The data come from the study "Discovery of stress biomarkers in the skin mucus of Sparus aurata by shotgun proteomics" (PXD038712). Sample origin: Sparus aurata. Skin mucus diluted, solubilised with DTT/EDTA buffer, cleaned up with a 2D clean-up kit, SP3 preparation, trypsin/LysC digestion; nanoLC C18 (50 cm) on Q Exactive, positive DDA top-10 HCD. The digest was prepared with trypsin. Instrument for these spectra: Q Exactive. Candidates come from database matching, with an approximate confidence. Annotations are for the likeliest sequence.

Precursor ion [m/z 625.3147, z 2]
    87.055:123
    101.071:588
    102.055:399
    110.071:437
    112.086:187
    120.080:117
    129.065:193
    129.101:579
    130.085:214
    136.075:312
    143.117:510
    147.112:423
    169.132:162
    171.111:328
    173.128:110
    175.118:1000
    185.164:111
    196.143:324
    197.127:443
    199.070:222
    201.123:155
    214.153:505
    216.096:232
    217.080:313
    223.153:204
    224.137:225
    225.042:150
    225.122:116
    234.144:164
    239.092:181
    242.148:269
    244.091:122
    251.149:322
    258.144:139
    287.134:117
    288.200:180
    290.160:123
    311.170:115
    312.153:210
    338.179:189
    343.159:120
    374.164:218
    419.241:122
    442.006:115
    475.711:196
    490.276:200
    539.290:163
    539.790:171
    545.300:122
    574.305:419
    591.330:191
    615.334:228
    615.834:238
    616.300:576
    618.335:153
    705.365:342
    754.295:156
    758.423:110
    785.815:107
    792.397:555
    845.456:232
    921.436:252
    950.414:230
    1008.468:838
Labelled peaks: y1 +R 175.118, y2 +L 288.200, y3 +M 419.241, y4 +A 490.276, y5 +Q 618.335, y6 +S 705.365, y7 +S 792.397, y8 +E 921.436, y9 +S 1008.468, b2 +QL 242.148, b2-H2O 224.137, b2-NH3 225.122, b3-H2O 311.170, b3-NH3 312.153, a1 101.071, a2 214.153, p-H2O(2+) 616.300, int. SQA 287.134, int. SSQA 374.164, imm. E 102.055, imm. R-NH3 112.086
Peptide candidates:
1. QLSESSQAMLR (very strong, 99%)
Monoisotopic mass: 1248.6132 Da
Precursor mass error: +1.3 ppm
Source protein: Tubulin-specific chaperone D (TBCD, A0A671Z015)
Protein positions: 284-294
Order not fixed by the main ion series: Q1-L2